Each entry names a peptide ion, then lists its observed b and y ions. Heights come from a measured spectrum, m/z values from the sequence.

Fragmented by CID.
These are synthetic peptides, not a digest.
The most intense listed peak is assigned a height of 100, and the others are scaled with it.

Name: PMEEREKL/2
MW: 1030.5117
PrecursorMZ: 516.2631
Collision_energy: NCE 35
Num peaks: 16
229.101 10 b2
260.197 4 y2
358.143 7 b3
386.668 3 b6++
389.239 2 y3
402.217 3 y6++
450.716 100 b7++
467.737 13 y7++
487.186 7 b4
545.341 7 y4
643.287 3 b5
674.383 13 y5
772.329 11 b6
803.426 52 y6
900.424 2 b7
934.466 12 y7

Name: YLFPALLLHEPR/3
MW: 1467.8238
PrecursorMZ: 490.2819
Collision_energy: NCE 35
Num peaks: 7
272.172 2 y2
277.155 12 b2
424.223 4 b3
523.311 19 y9++
596.846 100 y10++
599.337 2 b10++
653.388 6 y11++

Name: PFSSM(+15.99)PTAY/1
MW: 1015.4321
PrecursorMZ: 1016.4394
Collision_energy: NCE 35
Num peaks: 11
332.160 11 b3
419.193 3 b4
451.219 47 y4
566.228 70 b5
598.254 10 y5
663.281 6 b6
685.286 3 y6
764.328 12 b7
772.318 12 y7
835.365 100 b8
919.387 4 y8

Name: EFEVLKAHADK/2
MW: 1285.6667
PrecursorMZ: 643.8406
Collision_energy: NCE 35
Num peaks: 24
262.140 12 y2
277.118 11 b2
333.177 18 y3
391.730 2 y7++
406.161 25 b3
409.226 1 b7++
441.264 18 y8++
470.236 29 y4
477.756 2 b8++
505.229 50 b4
513.274 3 b9++
541.273 73 y5
570.788 64 b10++
579.319 70 y10++
618.313 17 b5
669.368 69 y6
746.408 4 b6
782.452 100 y7
817.445 18 b7
881.520 54 y8
954.504 20 b8
1010.563 33 y9
1025.542 24 b9
1140.568 41 b10

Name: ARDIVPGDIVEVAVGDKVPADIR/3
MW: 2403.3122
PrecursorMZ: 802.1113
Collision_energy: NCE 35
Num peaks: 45
288.203 22 y2
343.172 2 b3
399.745 2 y7++
456.257 2 b4
457.259 1 y8++
469.259 2 b9++
518.793 2 b10++
535.304 2 y10++
555.325 13 b5
571.320 15 y5
583.314 6 b11++
620.356 3 y12++
632.848 6 b12++
652.378 2 b6
668.367 6 b13++
670.388 9 y6
684.878 4 y13++
709.399 3 b7
717.901 4 b14++
734.412 1 y14++
746.412 2 b15++
790.954 6 y15++
824.426 6 b8
867.973 2 b17++
913.510 4 y8
917.507 24 b18++
925.505 5 y18++
937.510 5 b9
966.033 2 b19++
970.532 15 y9
975.039 2 y19++
1001.552 1 b20++
1031.581 3 y20++
1036.579 4 b10
1059.066 100 b21++
1069.600 6 y10
1089.094 3 y21++
1115.608 2 b22++
1140.637 4 y11
1165.621 5 b11
1239.706 2 y12
1264.690 4 b12
1335.727 4 b13
1434.795 5 b14
1606.844 3 b16